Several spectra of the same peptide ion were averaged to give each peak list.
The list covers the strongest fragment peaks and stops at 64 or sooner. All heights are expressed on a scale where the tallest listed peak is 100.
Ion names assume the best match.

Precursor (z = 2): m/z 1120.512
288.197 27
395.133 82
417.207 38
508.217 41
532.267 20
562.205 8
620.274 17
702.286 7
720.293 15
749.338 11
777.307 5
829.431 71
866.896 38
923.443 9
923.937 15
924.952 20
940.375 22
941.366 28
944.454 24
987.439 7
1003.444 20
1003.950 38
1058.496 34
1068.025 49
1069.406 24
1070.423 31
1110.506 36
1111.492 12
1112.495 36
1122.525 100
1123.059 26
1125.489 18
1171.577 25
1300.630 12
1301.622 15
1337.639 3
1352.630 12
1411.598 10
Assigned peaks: 288.20 [y2], 395.13 [b3], 508.22 [b4], 532.27 [y4], 562.21 [internal-PDGYE], 702.29 [b6-H2O], 720.29 [b6], 777.31 [b7], 829.43 [y7], 866.90 [y15++], 923.44 [y16++], 923.94 [y16++ isotope], 940.38 [b8], 944.45 [y8], 1003.44 [y17++], 1003.95 [y17++ isotope], 1058.50 [y9], 1069.41 [b9], 1070.42 [b9 isotope], 1111.49 [precursor-H2O++], 1171.58 [y10], 1300.63 [y11], 1301.62 [y11 isotope]
Top hit: AYC[Carbamidomethyl]LPDGYEINDPSLEDIR
Chance of being right: 99%
Elemental formula: C97H146N24O35S
Bonds covered: 12 of 18

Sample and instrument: Organism of origin: Zea mays. The fragmentation method was CID.